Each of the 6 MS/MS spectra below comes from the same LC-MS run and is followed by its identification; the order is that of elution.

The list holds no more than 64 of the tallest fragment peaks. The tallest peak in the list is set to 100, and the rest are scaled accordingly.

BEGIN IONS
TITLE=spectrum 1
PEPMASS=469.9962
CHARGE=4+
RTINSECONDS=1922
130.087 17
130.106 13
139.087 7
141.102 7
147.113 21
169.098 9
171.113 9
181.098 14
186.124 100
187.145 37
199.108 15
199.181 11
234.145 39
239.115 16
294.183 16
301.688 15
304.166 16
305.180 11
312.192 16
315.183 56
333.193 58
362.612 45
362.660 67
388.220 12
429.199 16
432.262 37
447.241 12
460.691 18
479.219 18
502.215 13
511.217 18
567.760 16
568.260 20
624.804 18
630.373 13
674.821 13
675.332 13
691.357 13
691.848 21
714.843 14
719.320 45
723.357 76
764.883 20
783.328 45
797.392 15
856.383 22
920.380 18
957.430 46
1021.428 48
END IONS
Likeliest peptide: VGKFPTLLTHSEDM(+15.99)ASK (0.99)
Elemental formula: C82H133N21O27S
Precursor mass error: +8.3 ppm
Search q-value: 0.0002
Protein match: Large ribosomal subunit protein uL1 (rpl10a, Q86L05)
Assigned peaks:
y1-NH3 130.087
b2-H2O 139.087
y1 147.113
y2 234.145
internal PTL-H2O 294.183
y3 305.180
internal PTL 312.192
internal GKF 333.193
y4-CH4SO 388.220
b4 432.262
y8²⁺ 460.691
y9-CH4SO²⁺ 479.219
y9-H2O²⁺ 502.215
y9²⁺ 511.217
y10²⁺ 567.760
y10²⁺ iso1 568.260
b6 630.373
y12²⁺ 674.821
y13-CH4SO²⁺ 691.357
y13-NH3²⁺ 714.843
y7-CH4SO 719.320
y13²⁺ 723.357
y7 783.328
y8-CH4SO 856.383
y8 920.380
y9-CH4SO 957.430
y9 1021.428

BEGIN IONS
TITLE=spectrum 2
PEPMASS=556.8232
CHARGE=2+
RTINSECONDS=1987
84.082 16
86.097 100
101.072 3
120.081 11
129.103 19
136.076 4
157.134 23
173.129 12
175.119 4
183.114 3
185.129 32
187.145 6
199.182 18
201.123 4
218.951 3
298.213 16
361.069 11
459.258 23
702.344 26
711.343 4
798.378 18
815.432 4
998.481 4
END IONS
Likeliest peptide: AILIGGEPGTGK (0.90)
Elemental formula: C49H85N13O16
Precursor mass error: +7.3 ppm
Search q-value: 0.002
Protein match: RuvB-like helicase 2 (rvb2, Q54UW5)
Assigned peaks:
immonium K-NH3 84.082
immonium L/I 86.097
y1-H2O 129.103
a2 157.134
b2 185.129
b3 298.213
y5 459.258
y8 702.344
y9 815.432

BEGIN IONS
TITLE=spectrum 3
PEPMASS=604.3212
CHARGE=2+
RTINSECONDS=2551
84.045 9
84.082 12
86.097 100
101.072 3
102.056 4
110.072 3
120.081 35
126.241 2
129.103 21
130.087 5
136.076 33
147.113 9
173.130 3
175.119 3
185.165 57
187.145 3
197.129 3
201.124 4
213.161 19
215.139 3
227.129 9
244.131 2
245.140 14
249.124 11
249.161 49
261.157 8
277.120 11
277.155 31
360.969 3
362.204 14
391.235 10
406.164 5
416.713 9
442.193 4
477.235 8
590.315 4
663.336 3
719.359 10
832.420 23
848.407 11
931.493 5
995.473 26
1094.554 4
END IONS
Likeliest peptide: IVFEELDTNK (0.99)
Elemental formula: C54H86N12O19
Precursor mass error: +12.1 ppm
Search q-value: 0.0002
Protein match: Mitochondrial substrate carrier family protein C (mcfC, B0G159)
Assigned peaks:
immonium E-H2O 84.045
immonium K-NH3 84.082
immonium L/I 86.097
immonium E 102.056
immonium F 120.081
y1-H2O 129.103
y1-NH3 130.087
y1 147.113
a2 185.165
b2 213.161
y2-NH3 244.131
internal FE-CO 249.124
y2 261.157
internal FE 277.120
y3 362.204
internal FEE 406.164
y4 477.235
y5 590.315
y6 719.359
y7 848.407
y8 995.473
y9 1094.554

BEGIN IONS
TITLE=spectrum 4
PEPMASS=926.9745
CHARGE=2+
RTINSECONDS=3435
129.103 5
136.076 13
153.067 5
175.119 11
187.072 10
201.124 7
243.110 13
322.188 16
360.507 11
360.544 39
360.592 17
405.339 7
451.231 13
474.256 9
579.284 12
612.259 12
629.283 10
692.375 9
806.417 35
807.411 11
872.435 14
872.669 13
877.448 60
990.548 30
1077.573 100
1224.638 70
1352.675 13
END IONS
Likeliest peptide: LSGENQFSLANIQEFR (0.99)
Elemental formula: C81H125N23O27
Precursor mass error: +12.4 ppm
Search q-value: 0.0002
Protein match: Peptidase S49 domain-containing protein (DDB_G0278333, Q54YA6)
Assigned peaks:
y1 175.119
internal GE 187.072
b2 201.124
internal NQ 243.110
y2 322.188
y3 451.231
y4 579.284
b6-NH3 612.259
y5 692.375
y6 806.417
y7 877.448
y9 1077.573
y10 1224.638

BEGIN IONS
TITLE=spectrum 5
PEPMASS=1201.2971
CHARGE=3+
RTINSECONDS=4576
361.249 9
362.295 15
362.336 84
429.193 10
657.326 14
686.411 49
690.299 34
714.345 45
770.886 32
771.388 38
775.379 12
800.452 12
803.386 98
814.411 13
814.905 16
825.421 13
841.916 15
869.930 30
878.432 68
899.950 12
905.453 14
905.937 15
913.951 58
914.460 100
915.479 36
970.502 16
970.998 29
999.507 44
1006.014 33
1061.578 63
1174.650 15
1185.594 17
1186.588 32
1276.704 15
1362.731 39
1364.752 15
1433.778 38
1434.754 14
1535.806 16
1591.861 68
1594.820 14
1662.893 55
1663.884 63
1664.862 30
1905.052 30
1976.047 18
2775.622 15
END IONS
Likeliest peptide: GGDHSVHLPVWQNLSAGAIAGTASTLFNNPLDTIK (0.99)
Elemental formula: C160H249N45O50
Precursor mass error: +10.3 ppm
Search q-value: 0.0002
Protein match: Mitochondrial substrate carrier family protein Z (mcfZ, Q54B67)
Assigned peaks:
y3 361.249
internal WQN 429.193
b12²⁺ 657.326
y6 686.411
b7 690.299
b13²⁺ 714.345
b14²⁺ 770.886
b14²⁺ iso1 771.388
y7 800.452
b8 803.386
b15²⁺ 814.411
b17-NH3²⁺ 869.930
b17²⁺ 878.432
b18-NH3²⁺ 905.453
b18²⁺ 913.951
b18²⁺ iso1 914.460
y18-NH3²⁺ 915.479
b19²⁺ 970.502
b19²⁺ iso1 970.998
b10 999.507
b20²⁺ 1006.014
y9 1061.578
y10 1174.650
b11 1185.594
y12 1362.731
y13 1433.778
y15 1591.861
y16 1662.893
y16 iso1 1663.884

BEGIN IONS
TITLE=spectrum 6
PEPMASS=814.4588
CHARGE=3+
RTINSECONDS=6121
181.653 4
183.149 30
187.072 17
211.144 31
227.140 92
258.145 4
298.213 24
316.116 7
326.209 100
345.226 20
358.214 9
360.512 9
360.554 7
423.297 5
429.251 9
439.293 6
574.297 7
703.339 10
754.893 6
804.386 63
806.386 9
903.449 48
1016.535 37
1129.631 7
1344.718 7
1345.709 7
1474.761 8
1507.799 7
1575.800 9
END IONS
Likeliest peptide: (+42.01)-ALVLPIFATENTLLVTENDLGR (0.90)
Elemental formula: C110H181N27O35
Precursor mass error: +13.6 ppm
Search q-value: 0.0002
Protein match: Uncharacterized protein (DDB_G0280759, Q54UX5)
Assigned peaks:
internal LP-CO 183.149
internal LP 211.144
b2 227.140
a3 298.213
b3 326.209
y3 345.226
internal PIF 358.214
internal LVLP 423.297
internal PIFA 429.251
b4 439.293
y5 574.297
y6 703.339
y7 804.386
y8 903.449
y9 1016.535
y10 1129.631
y12 1344.718
y12 iso1 1345.709

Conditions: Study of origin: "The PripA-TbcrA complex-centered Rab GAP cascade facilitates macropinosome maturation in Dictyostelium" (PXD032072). The biological material was derived from Dictyostelium discoideum. Proteins were digested with trypsin. Peptides were fragmented with HCD and the spectra were recorded on Q Exactive.